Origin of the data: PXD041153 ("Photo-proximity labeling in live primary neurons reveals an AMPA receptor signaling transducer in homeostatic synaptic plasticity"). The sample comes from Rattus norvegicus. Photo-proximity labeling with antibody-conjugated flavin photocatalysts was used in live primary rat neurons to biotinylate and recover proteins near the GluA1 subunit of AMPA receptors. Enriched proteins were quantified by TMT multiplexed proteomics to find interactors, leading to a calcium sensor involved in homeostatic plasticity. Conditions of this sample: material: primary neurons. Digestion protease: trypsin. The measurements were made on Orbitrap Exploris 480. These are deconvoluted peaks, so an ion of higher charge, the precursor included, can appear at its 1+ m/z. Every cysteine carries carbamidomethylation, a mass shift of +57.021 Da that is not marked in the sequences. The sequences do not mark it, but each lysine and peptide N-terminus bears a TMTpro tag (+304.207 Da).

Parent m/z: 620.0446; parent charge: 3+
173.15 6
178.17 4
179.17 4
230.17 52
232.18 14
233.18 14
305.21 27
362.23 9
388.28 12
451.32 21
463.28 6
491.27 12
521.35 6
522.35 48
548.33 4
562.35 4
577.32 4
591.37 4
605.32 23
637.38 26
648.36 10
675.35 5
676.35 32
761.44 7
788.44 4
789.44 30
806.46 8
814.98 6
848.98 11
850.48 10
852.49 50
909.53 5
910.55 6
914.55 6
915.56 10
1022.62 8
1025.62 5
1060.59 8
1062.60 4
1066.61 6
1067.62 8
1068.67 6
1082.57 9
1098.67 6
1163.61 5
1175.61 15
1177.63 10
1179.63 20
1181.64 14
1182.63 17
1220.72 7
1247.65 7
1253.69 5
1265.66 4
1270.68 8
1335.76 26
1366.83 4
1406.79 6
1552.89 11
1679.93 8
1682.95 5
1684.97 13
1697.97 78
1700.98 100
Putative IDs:
1. GENALKDAK | 0.99
Modifications: only the fixed ones; Molecular formula: C63[13C]21H143N15[15N]6O24; Precursor mass error: -1.2 ppm; Share of listed intensity explained: 27%; Cleavages seen: 8 of 8; Protein match: Keratin, type II cytoskeletal 1 (KRT1, P04264); Position in protein: 433-441; Taxon: Homo sapiens; Measured neutral mass: 1857.112 Da
Ion assignments:
305.21 → whole tag
362.23 → b1
451.32 → y1
463.28 → a2
491.27 → b2
522.35 → y2
577.32 → a3
605.32 → b3
637.38 → y3
648.36 → a4
676.35 → b4
789.44 → b5